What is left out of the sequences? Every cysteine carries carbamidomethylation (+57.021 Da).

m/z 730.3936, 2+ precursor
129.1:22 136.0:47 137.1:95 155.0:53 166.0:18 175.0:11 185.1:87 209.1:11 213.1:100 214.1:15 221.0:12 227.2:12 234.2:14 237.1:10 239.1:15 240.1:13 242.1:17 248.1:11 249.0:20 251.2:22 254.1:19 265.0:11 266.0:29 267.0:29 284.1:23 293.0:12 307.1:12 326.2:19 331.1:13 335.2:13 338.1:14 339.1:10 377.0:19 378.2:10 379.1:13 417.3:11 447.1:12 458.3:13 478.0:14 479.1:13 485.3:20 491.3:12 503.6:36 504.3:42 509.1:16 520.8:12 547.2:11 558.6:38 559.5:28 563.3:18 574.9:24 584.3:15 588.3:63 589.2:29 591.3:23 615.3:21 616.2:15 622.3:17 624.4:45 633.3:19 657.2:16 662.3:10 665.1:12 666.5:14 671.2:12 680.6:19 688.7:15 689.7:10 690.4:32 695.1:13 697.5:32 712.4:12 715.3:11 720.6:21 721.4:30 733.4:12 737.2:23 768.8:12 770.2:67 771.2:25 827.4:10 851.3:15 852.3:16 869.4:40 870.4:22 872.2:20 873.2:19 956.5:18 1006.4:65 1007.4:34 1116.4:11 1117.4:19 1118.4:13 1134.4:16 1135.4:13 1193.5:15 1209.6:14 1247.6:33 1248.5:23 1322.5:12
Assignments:
imm(Y): 136.0
y1-18: 137.1
y1: 155.0
a2: 185.1
b2: 213.1
y2: 284.1
b3: 326.2
y3: 447.1
y8^2: 503.6
y4: 504.3
a5: 563.3
b5: 591.3
y10^2: 624.4
y5: 633.3
b6: 690.4
p-18^2: 721.4
y6: 770.2
y6+i: 771.2
b7: 827.4
y7-18: 851.3
y7: 869.4
y7+i: 870.4
b8: 956.5
y8: 1006.4
y8+i: 1007.4
y9: 1134.4
y9+i: 1135.4
y10: 1247.6
y10+i: 1248.5
Interpretation: VLLQHVHEGYEK[Label:13C(6)15N(2)] - 0.99
PTMs: a heavy SILAC label on K12; Error: +1.1 ppm; Intensity explained: 47%; Cleavages seen: 10 of 11; Precursor neutral mass: 1458.773 Da

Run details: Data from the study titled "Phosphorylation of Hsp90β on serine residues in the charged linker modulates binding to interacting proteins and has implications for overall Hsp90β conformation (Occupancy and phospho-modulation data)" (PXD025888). Sample origin: Homo sapiens. The experiment used Orbitrap Fusion as its mass spectrometer. Fragment tolerance: 0.5 m/z.